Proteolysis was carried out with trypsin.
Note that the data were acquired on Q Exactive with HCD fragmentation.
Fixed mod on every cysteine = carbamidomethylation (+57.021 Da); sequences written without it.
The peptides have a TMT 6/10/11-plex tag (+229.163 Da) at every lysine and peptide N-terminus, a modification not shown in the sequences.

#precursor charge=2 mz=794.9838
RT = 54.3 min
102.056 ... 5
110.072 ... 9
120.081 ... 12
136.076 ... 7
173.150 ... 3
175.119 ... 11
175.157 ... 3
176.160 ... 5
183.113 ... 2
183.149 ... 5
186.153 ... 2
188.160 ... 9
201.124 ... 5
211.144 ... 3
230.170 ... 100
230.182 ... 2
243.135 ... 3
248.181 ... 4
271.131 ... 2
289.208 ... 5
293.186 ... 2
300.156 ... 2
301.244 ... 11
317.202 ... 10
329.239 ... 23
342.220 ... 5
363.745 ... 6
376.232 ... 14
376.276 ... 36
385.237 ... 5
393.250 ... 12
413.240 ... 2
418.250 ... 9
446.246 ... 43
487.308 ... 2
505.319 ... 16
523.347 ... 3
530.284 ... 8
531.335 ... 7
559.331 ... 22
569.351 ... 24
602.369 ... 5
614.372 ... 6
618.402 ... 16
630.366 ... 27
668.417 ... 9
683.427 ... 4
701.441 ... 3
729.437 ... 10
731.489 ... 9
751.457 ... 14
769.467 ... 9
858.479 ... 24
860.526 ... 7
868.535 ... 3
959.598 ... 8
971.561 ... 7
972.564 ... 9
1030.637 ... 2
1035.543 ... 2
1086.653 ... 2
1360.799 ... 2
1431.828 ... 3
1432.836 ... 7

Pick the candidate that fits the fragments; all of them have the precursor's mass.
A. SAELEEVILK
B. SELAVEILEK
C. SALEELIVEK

B fits best. Matches (b and y ions) = 4 for A, 14 for B and 5 for C.

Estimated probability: 99%
Assigned peaks: 376.28 is y1; 505.32 is y2; 618.40 is y3; 731.49 is y4; 860.53 is y5; 959.60 is y6; 1030.64 is y7; 317.20 is b1; 446.25 is b2; 559.33 is b3; 630.37 is b4; 729.44 is b5; 858.48 is b6; 971.56 is b7; 487.31 is y2-H2O; 289.21 is a1; 418.25 is a2; 531.34 is a3; 602.37 is a4; 701.44 is a5; 243.14 is internal EL; 300.16 is internal AVE; 413.24 is internal ELAV; 102.06 is E immonium; 230.17 is whole tag